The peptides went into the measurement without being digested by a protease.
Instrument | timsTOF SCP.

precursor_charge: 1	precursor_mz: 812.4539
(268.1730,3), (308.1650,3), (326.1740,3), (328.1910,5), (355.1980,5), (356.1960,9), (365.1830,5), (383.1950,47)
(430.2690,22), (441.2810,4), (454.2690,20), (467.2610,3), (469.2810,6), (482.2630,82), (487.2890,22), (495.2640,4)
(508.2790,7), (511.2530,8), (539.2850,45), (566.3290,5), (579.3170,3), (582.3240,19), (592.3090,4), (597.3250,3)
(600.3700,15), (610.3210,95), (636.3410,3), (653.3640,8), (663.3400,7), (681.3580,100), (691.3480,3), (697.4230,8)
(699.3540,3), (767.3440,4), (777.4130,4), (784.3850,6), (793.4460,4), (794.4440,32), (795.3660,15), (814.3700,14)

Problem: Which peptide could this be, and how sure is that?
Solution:
#1 DPLGVGAAL: very strong, 99%

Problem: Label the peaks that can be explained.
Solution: 681.3580 (b8) | 610.3210 (b7) | 482.2630 (b5) | 383.1950 (b4) | 539.2850 (b6) | 794.4440 (prec-H2O) | 430.2690 (y5) | 487.2890 (y6) | 454.2690 (a5) | 582.3240 (a7) | 600.3700 (y7) | 653.3640 (a8) | 697.4230 (y8) | 663.3400 (b8-H2O) | 365.1830 (b4-H2O) | 355.1980 (a4) | 592.3090 (b7-H2O) | 326.1740 (b3)

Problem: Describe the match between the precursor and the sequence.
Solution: Calculated m/z: 812.4512; error: +3.3 ppm.

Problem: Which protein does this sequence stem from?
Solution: Uridine diphosphate glucose pyrophosphatase NUDT22 (NUDT22, Q9BRQ3), residues 119 to 127.

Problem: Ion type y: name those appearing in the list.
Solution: y5, y6, y7 and y8.